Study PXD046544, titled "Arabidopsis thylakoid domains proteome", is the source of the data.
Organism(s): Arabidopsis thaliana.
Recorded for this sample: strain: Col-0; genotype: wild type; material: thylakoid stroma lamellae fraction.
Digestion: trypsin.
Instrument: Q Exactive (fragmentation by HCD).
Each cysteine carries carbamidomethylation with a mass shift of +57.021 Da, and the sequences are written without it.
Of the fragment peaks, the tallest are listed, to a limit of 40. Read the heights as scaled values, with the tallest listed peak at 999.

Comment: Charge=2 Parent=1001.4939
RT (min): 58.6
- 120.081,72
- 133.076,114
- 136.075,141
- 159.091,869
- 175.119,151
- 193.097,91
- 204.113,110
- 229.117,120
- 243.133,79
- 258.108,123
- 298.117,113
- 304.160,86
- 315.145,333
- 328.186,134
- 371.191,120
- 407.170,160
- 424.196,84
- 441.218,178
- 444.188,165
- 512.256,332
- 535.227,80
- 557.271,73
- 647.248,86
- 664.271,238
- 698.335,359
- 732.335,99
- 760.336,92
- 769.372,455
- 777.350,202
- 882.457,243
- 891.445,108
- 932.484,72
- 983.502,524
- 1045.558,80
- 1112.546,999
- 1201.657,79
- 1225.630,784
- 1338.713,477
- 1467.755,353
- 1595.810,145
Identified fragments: {"175.119": "y1", "304.160": "y2", "441.218": "y3", "512.256": "y4", "698.335": "y5", "769.372": "y6", "882.457": "y7", "983.502": "y8", "1112.546": "y9", "1225.630": "y10", "1338.713": "y11", "1467.755": "y12", "1595.810": "y13", "891.445": "y14(2+)", "407.170": "b3", "535.227": "b4", "664.271": "b5", "777.350": "b6", "424.196": "y3-NH3", "647.248": "b5-NH3", "193.097": "a2", "243.133": "internal EL", "258.108": "internal QE", "315.145": "internal WQ", "371.191": "internal QEL", "444.188": "internal WQE", "557.271": "internal WQEL", "136.075": "immonium Y", "159.091": "immonium W"}
Proposed sequence: GYWQELIETLAWAHER
How sure: 0.99
Next best: n/a
Mods: none | Error: -0.6 ppm | Matched intensity: 88% | Cleavages seen: 14 of 15 | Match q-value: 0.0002 | Observed mass: 2000.973 Da | Residues whose order the peaks leave open: G1-Y2